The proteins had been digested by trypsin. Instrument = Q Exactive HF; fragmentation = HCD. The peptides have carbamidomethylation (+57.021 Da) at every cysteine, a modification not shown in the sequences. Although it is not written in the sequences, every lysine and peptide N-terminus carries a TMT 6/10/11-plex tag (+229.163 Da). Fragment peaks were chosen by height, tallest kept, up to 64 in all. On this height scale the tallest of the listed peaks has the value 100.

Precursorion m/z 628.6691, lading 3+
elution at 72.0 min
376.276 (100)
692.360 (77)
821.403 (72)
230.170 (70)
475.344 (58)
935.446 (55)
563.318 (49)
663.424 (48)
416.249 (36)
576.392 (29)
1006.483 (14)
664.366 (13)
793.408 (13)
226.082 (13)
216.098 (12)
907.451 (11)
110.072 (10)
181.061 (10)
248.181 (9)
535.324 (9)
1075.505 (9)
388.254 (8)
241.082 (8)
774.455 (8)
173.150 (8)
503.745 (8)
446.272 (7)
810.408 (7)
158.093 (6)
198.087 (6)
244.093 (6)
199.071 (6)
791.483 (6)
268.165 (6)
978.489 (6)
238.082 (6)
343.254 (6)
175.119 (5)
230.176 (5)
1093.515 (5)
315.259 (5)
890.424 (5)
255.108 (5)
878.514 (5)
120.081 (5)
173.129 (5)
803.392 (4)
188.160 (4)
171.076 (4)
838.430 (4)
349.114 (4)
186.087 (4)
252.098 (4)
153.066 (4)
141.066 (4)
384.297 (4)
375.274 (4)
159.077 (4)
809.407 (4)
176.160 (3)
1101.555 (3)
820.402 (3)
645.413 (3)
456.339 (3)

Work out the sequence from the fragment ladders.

The neutral mass of the precursor (m/z 628.6691, 3+) is 1882.985 Da.

Starting from water plus a proton (19.018), the y series reads from the C-terminus:
y1 376.276: +357.258 = K(+229.16)
y2 475.344: +99.068 = V
y3 576.392: +101.048 = T
y4 663.424: +87.032 = S
y5 791.483: +128.059 = Q
y6 878.514: +87.031 = S
Intact peptide (MH+) less the final y ion: 1005.48 = a gap, left open

b series from the N-terminal end, starting value H+ (1.007):
b1 416.249: +415.242 = W with the terminal +229.16
b2 563.318: +147.069 = F
b3 692.360: +129.042 = E
b4 821.403: +129.043 = E
b5 935.446: +114.043 = N
b6 1006.483: +71.037 = A
b7 1093.515: +87.032 = S

The peptide in the match is WFEENASQSTVK, at 1882.983 Da by calculation.

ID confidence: 99%
Explained peaks: immonium F at 120.081 | AS-H2O internal at 141.066 | NA-CO internal at 158.093 | AS internal at 159.077 | NA internal at 186.087 | SQ-H2O internal at 198.087 | SQ internal at 216.098 | EN-H2O internal at 226.082 | tag ion at 230.170 | EN internal at 244.093 | y1 at 376.276 | a1 at 388.254 | b1 at 416.249 | y2 at 475.344 | a2 at 535.324 | b2 at 563.318 | y3 at 576.392 | y4-H2O at 645.413 | y4 at 663.424 | a3 at 664.366 | b3 at 692.360 | y5-NH3 at 774.455 | y5 at 791.483 | a4 at 793.408 | b4-H2O at 803.392 | b4 at 821.403 | y6 at 878.514 | a5 at 907.451 | b5 at 935.446 | a6 at 978.489 | b6 at 1006.483 | b7-H2O at 1075.505 | b7 at 1093.515